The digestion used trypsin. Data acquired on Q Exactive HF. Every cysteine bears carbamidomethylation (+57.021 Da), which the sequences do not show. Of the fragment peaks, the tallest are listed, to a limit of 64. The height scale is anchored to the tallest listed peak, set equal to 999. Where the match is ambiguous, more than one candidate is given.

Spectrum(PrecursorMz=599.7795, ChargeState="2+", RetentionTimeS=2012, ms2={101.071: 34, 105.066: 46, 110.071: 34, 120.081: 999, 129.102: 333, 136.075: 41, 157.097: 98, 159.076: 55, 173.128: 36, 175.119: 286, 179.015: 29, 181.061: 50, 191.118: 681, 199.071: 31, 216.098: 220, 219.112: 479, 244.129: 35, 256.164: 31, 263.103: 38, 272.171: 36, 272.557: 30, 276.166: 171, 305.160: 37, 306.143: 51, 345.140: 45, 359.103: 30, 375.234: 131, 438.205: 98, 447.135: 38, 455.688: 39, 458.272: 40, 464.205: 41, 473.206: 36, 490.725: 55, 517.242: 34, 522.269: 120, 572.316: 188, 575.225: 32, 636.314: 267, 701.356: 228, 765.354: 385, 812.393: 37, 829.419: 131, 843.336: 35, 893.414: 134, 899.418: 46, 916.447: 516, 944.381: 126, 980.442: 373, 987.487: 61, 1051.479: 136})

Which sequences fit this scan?
#1 FASQENM[Oxidation]VTR 0.99

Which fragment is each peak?
- 101.071: imm(Q)
- 120.081: imm(F)
- 159.076: int AS
- 175.119: y(1)
- 191.118: a(2)
- 216.098: int SQ
- 219.112: b(2)
- 276.166: y(2)
- 306.143: b(3)
- 345.140: int SQE
- 375.234: y(3)
- 438.205: y(7)-H2O^2+
- 458.272: y(4)-CH4SO
- 490.725: y(8)^2+
- 517.242: y(9)-H2O^2+
- 522.269: y(4)
- 572.316: y(5)-CH4SO
- 636.314: y(5)
- 701.356: y(6)-CH4SO
- 765.354: y(6)
- 829.419: y(7)-CH4SO
- 893.414: y(7)
- 916.447: y(8)-CH4SO
- 980.442: y(8)
- 987.487: y(9)-CH4SO
- 1051.479: y(9)